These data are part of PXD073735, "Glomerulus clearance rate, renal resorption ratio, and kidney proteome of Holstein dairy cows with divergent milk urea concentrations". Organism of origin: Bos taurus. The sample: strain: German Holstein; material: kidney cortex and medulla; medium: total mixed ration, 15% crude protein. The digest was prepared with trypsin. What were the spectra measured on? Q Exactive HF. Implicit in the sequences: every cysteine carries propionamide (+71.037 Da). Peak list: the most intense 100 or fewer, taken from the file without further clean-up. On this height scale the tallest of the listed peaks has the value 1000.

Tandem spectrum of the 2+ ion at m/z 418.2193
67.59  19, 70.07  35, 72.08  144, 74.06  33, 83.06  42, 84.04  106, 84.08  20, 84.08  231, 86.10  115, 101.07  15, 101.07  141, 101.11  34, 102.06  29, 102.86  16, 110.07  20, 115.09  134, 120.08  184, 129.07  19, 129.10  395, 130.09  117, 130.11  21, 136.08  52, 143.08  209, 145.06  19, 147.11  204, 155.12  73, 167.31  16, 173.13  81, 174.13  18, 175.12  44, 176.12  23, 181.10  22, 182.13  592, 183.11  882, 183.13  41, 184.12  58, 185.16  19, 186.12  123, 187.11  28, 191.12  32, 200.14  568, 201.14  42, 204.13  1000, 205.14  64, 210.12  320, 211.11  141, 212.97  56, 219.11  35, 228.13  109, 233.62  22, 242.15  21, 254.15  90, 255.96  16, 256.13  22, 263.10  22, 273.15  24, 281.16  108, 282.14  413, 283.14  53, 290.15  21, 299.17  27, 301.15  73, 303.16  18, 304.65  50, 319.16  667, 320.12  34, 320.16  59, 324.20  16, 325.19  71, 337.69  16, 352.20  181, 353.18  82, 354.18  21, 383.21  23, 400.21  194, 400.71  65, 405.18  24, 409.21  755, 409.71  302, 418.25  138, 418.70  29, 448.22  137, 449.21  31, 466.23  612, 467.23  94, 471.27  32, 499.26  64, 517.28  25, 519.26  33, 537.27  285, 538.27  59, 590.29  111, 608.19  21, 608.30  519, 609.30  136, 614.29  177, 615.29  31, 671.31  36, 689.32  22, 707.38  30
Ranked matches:
1. QVAAFN[Deamidated]GK, confident, 99%
Modified residues: deamidation on N6
Formula: C37H58N10O12
Theoretical neutral mass: 834.4236 Da
Bond coverage: 6 of 7
Neutral mass: 834.424 Da
Assignments:
mz,ion
204.13,y2
409.21,prec-H2O++
319.16,y3
466.23,y4
200.14,a2
608.30,y6
282.14,b3-NH3
129.10,y1-H2O
210.12,b2-H2O
409.71,prec-H2O++ 13C
537.27,y5
84.08,immonium K-NH3
143.08,internal AA
147.11,y1
120.08,immonium F
352.20,b4-H2O
614.29,b6-H2O
72.08,immonium V
211.11,b2-NH3
101.07,a1
448.22,y4-H2O
609.30,y6 13C
115.09,internal AA-CO
186.12,y2-H2O
130.09,y1-NH3
228.13,b2
281.16,b3-H2O
84.04,immonium Q-NH3
467.23,y4 13C
353.18,b4-NH3
301.15,y3-H2O
499.26,b5-H2O
205.14,y2 13C
320.16,y3 13C
538.27,y5 13C
304.65,y6++
201.14,a2 13C
671.31,b7-H2O
219.11,internal AF
101.11,immonium K
320.12,internal FN[Deamidated]G
191.12,internal AF-CO
615.29,b6-H2O 13C
187.11,y2-NH3
299.17,b3
517.28,b5
405.18,internal AAFN[Deamidated]
233.62,y4++
689.32,b7
263.10,internal FN[Deamidated]
354.18,b4-NH3 13C
242.15,internal VAA
130.11,y1-H2O 13C
290.15,internal AAF